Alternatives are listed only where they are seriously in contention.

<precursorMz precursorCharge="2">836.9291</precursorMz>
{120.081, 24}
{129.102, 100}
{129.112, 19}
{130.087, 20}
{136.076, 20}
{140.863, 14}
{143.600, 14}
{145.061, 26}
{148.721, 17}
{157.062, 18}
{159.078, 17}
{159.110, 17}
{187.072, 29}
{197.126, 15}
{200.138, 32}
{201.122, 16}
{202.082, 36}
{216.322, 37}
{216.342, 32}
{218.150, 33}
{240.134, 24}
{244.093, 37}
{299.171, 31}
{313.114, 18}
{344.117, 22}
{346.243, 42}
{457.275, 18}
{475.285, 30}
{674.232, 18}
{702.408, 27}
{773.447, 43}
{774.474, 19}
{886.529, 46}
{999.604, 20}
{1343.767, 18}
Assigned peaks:
mz,ion
218.150,y2 +AK
346.243,y3 +K
475.285,y4 +E
702.408,y6 +NI
773.447,y7 +A
886.529,y8 +L
999.604,y9 +I
145.061,b2 +SG
202.082,b3 +G
674.232,b8
129.102,y1-H2O
130.087,y1-NH3
200.138,y2-H2O
201.122,y2-NH3
457.275,y4-H2O
313.114,b4-H2O
187.072,internal GE
244.093,internal GGE
299.171,internal LAN
344.117,internal GGND
Top hit: SGGEGGNDILANIEKAK (confident, 99%)
Calculated mass: 1671.8428 Da
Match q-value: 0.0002
Observed mass: 1671.844 Da

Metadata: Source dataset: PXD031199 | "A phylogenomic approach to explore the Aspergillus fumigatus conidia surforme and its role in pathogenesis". Sample details: material: conidial surface peptides (trypsin shaving); medium: potato dextrose agar. Protease used: trypsin. MS instrument: Q Exactive HF.